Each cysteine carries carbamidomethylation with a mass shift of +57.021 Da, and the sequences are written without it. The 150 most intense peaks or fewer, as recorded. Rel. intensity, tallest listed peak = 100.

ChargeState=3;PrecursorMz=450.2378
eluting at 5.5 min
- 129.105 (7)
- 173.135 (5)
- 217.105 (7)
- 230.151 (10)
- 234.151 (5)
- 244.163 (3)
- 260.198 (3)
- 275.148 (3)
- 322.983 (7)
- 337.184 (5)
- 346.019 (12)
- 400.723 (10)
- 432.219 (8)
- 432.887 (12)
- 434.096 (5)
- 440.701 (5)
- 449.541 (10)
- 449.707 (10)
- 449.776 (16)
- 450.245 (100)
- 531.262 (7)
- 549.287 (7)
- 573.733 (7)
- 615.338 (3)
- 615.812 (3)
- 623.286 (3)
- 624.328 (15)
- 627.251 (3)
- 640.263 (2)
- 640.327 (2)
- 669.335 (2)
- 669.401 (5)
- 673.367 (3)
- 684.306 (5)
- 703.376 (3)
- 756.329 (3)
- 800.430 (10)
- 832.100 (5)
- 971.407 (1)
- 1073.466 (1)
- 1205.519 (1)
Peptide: TPNHVPQNNSLK
Confidence: 90%
Next best: none close
Modified residues: none | Precursor error: +1.5 ppm | Intensity explained: 19% | Backbone bonds with an ion: 4 of 11 | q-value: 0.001 | Observed mass: 1347.692 Da | Stretches of unproven order: P2-V5, Q7-S10, L11-K12
Matched peaks: 260.198 = y(2); 275.148 = b(5)^2; 400.723 = y(7)^2; 531.262 = b(5)-H2O; 549.287 = b(5); 615.338 = y(11)-H2O^2; 615.812 = y(11)-NH3^2; 624.328 = y(11)^2; 703.376 = y(6); 800.430 = y(7)

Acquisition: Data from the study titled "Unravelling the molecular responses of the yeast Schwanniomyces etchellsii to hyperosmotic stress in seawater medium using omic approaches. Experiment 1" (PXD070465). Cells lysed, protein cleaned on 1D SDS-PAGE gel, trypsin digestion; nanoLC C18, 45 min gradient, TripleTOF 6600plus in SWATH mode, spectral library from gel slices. Sample details: organism: Schwanniomyces etchellsii; strain: CECT 11406; material: yeast cells. Proteins were proteolysed with trypsin. The experiment used TripleTOF 6600+ as its mass spectrometer.